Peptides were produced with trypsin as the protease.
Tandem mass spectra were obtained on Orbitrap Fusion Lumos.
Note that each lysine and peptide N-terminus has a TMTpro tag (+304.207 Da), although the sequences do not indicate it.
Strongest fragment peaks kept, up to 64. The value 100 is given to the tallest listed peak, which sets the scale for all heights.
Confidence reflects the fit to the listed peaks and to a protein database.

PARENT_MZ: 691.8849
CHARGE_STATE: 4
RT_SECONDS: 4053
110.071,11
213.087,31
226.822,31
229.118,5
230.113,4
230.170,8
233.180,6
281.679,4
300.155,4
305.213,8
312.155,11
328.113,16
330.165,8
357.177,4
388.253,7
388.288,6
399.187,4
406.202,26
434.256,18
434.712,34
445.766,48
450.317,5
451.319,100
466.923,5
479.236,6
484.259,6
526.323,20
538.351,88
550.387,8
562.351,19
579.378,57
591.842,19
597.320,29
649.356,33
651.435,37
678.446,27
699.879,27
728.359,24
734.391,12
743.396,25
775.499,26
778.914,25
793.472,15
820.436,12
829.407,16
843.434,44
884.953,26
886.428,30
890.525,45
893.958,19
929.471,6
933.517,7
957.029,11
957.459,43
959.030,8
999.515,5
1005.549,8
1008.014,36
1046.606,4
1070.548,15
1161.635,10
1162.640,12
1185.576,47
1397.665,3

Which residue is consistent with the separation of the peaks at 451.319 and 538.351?
A gap of 87.032 fits serine (S), residue mass 87.032.

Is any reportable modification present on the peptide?
Reportable modification: yes; deamidation on N6.

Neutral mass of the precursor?
M = (m/z − 1.00728) × 4 = 2763.510 Da.

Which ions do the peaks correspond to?
int. ID = 229.12; tag ion = 305.21; int. TID-H2O = 312.16; int. TID = 330.17; b1+ = 434.26; y1+ = 451.32; b4++ = 526.32; y2+ = 538.35; b5++ = 591.84; b6++ = 649.36; y3+ = 651.44; b7++ = 699.88; b8-H2O++ = 734.39; b8++ = 743.40; b9++ = 778.91; b10++ = 843.43; b11-H2O++ = 884.95; b11++ = 893.96; b13++ = 1008.01

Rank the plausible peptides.
#1 EKGQMN[Deamidated]TSAETIDVLSK (confident, 98%)

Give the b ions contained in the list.
b1, b4, b5, b6, b7, b8, b9, b10, b11 and b13.

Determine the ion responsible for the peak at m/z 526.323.
The m/z 526.323 peak is b4++, meaning the first 4 residues (EKGQ), charge 2+.